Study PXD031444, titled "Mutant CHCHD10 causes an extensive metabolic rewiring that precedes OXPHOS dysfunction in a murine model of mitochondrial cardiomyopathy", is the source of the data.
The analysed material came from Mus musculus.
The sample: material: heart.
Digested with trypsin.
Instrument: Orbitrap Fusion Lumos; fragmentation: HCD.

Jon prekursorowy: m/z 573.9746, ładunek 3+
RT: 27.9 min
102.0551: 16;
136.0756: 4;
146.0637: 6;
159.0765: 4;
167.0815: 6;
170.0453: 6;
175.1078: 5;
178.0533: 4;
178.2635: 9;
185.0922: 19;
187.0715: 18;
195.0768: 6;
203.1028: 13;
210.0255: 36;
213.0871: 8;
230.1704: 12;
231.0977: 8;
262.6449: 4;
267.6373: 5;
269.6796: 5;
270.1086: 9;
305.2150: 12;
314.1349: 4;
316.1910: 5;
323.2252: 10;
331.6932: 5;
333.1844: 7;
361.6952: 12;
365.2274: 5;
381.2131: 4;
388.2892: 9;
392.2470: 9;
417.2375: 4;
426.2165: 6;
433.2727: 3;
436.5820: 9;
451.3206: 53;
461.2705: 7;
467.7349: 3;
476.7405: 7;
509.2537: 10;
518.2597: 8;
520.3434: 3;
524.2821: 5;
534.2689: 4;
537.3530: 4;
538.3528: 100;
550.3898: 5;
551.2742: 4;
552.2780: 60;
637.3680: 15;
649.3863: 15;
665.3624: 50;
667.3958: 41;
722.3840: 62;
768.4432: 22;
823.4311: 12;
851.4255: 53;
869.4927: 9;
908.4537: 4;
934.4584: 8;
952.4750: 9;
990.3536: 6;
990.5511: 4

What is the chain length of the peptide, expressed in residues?
10 amino acid residues.

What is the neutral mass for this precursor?
1718.902 Da, obtained as 3 × (m/z − 1.00728).

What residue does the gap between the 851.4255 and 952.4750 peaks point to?
The interval measures 101.0495 and matches threonine (T), residue mass 101.0477.

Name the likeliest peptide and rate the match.
(tmtpro)-SC(cam)LGETTESK(tmtpro)
Match probability: 0.99

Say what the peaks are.
- y1, 451.3206
- y2, 538.3528
- y2²⁺, 269.6796
- y3, 667.3958
- y4, 768.4432
- y5, 869.4927
- b1, 392.2470
- b2, 552.2780
- b3, 665.3624
- b4, 722.3840
- b5, 851.4255
- b6, 952.4750
- y2-H2O, 520.3434
- y3-H2O, 649.3863
- b2-H2O, 534.2689
- b6-H2O, 934.4584
- a2, 524.2821
- a3, 637.3680
- a5, 823.4311
- internal GE-CO, 159.0765
- internal TT-CO, 175.1078
- internal TT-H2O, 185.0922
- internal GE, 187.0715
- internal TT, 203.1028
- internal ET-H2O, 213.0871
- internal ET, 231.0977
- imm E, 102.0551
- cleaved tag, 305.2150

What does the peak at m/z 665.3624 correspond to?
The identity of the m/z 665.3624 peak is b3: the first 3 residues (SCL), charge 1+.

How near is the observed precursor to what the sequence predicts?
The m/z calculates to 573.9741, so the error is +0.8 ppm.

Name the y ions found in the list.
y1, y2, y3, y4 and y5.

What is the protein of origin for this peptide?
Complement component C7 (C7, D3YXF5), residues 534 to 543.